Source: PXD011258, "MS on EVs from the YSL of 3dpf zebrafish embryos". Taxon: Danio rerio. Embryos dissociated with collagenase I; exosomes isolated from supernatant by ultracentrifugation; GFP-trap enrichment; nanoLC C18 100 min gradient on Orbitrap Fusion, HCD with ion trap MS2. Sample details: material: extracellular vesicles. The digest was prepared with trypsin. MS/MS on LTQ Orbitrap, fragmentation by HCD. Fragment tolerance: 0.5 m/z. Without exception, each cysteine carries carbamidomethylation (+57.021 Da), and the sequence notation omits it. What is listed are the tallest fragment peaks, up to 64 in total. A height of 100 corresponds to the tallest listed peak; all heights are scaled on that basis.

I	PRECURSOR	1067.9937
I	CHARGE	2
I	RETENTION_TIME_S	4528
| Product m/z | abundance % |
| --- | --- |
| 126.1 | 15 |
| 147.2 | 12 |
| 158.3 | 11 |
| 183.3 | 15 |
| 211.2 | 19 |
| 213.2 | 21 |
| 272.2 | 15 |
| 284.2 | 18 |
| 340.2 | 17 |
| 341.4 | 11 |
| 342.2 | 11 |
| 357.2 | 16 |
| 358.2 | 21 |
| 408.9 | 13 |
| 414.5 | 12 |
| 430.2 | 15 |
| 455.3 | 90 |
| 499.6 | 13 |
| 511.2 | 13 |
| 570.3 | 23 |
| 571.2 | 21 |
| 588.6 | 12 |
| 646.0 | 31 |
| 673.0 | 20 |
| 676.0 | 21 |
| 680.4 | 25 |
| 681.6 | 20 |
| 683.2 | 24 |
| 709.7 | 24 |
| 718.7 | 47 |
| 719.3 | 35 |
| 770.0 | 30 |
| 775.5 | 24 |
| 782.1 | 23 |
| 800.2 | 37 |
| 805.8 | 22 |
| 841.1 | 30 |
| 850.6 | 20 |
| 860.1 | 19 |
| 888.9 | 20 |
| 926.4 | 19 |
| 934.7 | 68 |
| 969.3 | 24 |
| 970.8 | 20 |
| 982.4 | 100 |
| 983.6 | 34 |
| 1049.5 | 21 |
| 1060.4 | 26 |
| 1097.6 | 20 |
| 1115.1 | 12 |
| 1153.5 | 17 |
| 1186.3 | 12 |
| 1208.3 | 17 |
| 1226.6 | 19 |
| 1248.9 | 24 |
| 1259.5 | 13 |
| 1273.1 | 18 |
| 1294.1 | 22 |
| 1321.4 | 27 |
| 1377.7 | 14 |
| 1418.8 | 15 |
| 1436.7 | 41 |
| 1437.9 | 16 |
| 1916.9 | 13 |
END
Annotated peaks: 147.2 y1, 213.2 b2, 284.2 y2, 342.2 b3, 455.3 b4, 511.2 y4, 683.2 y6, 718.7 y13 2+, 841.1 y15 2+, 982.4 y9, 983.6 y9 M+1, 1097.6 y10, 1153.5 b10, 1226.6 y11, 1436.7 y13
ID: [Gln->pyro-Glu]-QTEIEDPLEDPTTGDQVHK
Reliability: 99%
Elemental formula: C90H139N23O37
Theoretical neutral mass: 2133.9702 Da
Precursor error: +1.2 ppm
Intensity explained: 33%
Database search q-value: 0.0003
Protein: V-type proton ATPase subunit a (atp6v0a1b, A0A8M3AYX3)
Protein positions: 199-217
Species: Danio rerio
Stretches of unproven order: Q1-T2, E5-D6, P7-L8, P11-T13, G14-D15, Q16-V17